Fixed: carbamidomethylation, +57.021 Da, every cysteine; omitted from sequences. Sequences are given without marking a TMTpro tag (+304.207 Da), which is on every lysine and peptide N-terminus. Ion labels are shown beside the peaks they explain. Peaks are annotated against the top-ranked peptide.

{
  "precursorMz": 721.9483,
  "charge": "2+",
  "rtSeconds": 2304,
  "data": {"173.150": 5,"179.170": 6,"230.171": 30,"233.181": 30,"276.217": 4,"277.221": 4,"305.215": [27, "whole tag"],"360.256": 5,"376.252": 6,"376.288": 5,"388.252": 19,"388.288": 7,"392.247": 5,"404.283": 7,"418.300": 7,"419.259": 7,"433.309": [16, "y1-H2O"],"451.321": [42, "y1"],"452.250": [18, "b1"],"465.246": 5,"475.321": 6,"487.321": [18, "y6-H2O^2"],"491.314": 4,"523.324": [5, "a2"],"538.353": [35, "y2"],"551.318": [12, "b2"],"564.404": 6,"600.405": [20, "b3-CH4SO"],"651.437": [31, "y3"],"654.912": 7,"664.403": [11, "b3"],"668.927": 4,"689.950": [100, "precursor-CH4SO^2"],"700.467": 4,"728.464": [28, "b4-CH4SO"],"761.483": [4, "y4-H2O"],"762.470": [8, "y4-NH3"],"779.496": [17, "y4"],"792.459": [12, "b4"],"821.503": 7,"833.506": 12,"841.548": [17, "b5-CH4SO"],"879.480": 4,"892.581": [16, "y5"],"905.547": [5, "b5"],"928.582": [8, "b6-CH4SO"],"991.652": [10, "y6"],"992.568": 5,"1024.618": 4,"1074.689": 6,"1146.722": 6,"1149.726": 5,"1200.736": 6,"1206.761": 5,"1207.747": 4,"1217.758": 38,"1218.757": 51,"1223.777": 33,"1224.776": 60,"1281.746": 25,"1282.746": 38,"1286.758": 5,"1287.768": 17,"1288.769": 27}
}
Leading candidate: M(ox)VLQLSK
Match confidence: almost certain, 99%
Monoisotopic mass: 1441.8824 Da | Explained intensity: 46% | Backbone bonds with an ion: 6 of 6 | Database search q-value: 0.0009 | From protein: CCR4-NOT transcription complex subunit 9 (CNOT9, Q92600) | Order taken from the database: none

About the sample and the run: The sample material stems from Homo sapiens. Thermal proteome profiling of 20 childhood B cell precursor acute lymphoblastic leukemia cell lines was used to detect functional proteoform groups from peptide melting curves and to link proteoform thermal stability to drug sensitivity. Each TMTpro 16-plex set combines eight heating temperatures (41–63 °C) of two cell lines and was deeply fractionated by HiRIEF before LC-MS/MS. Experimental condition: material: cells; health: childhood B cell precursor acute lymphoblastic leukemia; extract: soluble protein after heat treatment; fraction: 56. Proteins were digested with trypsin. Instrument and fragmentation method: Q Exactive HF, HCD.